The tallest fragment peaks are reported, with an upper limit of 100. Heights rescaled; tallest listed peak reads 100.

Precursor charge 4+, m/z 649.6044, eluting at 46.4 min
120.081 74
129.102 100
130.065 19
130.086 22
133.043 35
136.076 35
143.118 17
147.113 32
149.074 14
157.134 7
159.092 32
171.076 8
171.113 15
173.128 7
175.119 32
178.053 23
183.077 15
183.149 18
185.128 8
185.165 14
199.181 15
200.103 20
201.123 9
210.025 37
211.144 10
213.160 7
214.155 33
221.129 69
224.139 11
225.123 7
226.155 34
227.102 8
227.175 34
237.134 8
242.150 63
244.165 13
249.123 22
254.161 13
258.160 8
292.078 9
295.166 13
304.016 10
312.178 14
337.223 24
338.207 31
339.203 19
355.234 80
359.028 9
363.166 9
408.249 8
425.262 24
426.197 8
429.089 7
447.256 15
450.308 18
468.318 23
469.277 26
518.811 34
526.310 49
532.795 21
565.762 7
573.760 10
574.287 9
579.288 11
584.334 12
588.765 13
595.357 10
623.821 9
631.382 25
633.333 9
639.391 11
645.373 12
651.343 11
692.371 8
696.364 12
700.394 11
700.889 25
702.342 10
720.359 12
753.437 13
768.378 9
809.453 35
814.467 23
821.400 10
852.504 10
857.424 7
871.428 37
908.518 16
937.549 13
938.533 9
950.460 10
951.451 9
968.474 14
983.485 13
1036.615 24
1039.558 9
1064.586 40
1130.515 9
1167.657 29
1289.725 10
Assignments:
175.119,y1 +R
312.178,y2 +H
425.262,y3 +I
526.310,y4 +T
639.391,y5 +L
753.437,y6 +N
852.504,y7 +V
1064.586,y9 +PD
532.795,y9(2+)
1289.725,y11 +PK
645.373,y11(2+)
814.467,y14(2+) +PLQ
938.533,y16(2+) +TF
249.123,b2 +TF
720.359,b6
821.400,b7 +T
968.474,b8 +F
700.394,y12-H2O(2+)
700.889,y12-NH3(2+)
702.342,b6-H2O
950.460,b8-H2O
951.451,b8-NH3
221.129,a2
339.203,int. PLQ
426.197,int. PDVN
651.343,int. PKPDVN
120.081,F immonium
Rank 1: TFEDKVTFPLQPKPDVNLTIHR
Probability correct: 0.99
Molecular formula: C119H187N31O34
Calculated monoisotopic mass: 2594.3857 Da
Precursor error: +1.1 ppm
Backbone bonds with an ion: 13 of 21
Protein match: von Willebrand factor A domain-containing protein 5A (VWA5A, O00534)
Location: 526-547
Measured neutral mass: 2594.388 Da

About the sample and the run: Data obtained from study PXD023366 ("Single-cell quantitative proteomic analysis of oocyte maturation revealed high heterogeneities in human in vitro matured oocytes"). Biological source: Homo sapiens. The sample: material: oocyte (single cell); time: metaphase II; treatment: in vivo maturation. Protease: trypsin. MS/MS on Q Exactive HF, fragmentation by HCD.